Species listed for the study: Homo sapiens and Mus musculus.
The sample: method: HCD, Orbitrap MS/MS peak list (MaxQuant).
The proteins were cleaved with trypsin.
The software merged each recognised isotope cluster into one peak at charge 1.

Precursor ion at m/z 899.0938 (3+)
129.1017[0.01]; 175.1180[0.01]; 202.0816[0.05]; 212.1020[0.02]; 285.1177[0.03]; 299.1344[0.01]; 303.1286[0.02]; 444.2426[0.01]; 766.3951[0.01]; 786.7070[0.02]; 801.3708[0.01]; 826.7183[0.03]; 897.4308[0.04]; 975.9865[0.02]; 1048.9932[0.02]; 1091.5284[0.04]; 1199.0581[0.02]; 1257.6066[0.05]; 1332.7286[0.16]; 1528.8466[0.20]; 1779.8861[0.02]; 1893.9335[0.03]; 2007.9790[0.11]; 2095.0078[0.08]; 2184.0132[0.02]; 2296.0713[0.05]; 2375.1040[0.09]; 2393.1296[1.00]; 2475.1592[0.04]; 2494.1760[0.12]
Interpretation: NSTPNSSGGGGGGSGGNDQLSKTNLYIR [90%]
Mods: none; Theoretical neutral mass: 2694.2594 Da; Mass error: +0.1 ppm; Cleavages seen: 10 of 27; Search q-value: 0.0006; Source protein: RNA-binding motif, single-stranded-interacting protein 2 (Rbms2, Q8VC70); Position in protein: 36-63; Observed mass: 2694.260 Da
Labelled peaks: 2393.1296 [y25], 1332.7286 [y11-H2O], 2494.1760 [y26], 2007.9790 [y21], 2375.1040 [y25-H2O], 2095.0078 [y22], 2296.0713 [y24], 202.0816 [b2], 1091.5284 [y23^2], 1893.9335 [y19], 285.1177 [b3-H2O], 975.9865 [y20^2], 212.1020 [int. PN], 303.1286 [b3], 1779.8861 [y17], 175.1180 [y1], 299.1344 [int. PNS]